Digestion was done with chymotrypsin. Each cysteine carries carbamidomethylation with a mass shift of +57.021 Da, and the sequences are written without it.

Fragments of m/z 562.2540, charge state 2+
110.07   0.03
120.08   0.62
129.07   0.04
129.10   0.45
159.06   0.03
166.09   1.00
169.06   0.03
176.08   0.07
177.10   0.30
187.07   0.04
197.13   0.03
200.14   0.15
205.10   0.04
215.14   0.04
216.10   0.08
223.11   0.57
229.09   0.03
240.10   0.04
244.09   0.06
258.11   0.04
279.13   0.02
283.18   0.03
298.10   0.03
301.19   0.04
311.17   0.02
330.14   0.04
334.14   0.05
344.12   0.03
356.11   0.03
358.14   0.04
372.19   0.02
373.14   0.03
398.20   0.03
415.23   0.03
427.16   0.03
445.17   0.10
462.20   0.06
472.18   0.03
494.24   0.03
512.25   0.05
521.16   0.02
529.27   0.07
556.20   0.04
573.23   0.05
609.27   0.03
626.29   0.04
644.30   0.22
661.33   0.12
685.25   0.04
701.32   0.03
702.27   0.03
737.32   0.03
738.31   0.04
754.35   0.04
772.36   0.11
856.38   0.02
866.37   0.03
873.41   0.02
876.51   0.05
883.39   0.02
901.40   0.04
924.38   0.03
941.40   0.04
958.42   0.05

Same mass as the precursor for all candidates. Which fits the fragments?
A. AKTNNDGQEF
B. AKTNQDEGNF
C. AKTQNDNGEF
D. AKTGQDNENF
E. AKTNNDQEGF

E
A count of matched b and y ions gives 9 for A, 6 for B, 6 for C, 5 for D and 11 for E.

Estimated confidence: 0.99
Peak annotations: 120.08 imm F, 166.09 y1+, 169.06 int EG-H2O, 187.07 int EG, 200.14 b2+, 205.10 y2-H2O+, 216.10 int TN, 223.11 y2+, 229.09 int NN, 240.10 int QE-H2O, 244.09 int DQ, 258.11 int QE, 283.18 b3-H2O+, 301.19 b3+, 330.14 int TNN, 334.14 y3-H2O+, 344.12 int NND, 358.14 int NDQ, 373.14 int DQE, 398.20 b4-NH3+, 415.23 b4+, 445.17 int TNND, 462.20 y4-H2O+, 472.18 int NNDQ, 512.25 b5-NH3+, 529.27 b5+, 626.29 b6-H2O+, 644.30 b6+, 754.35 b7-H2O+, 772.36 b7+, 873.41 a8+, 883.39 b8-H2O+, 901.40 b8+, 924.38 y8+, 941.40 b9-NH3+, 958.42 b9+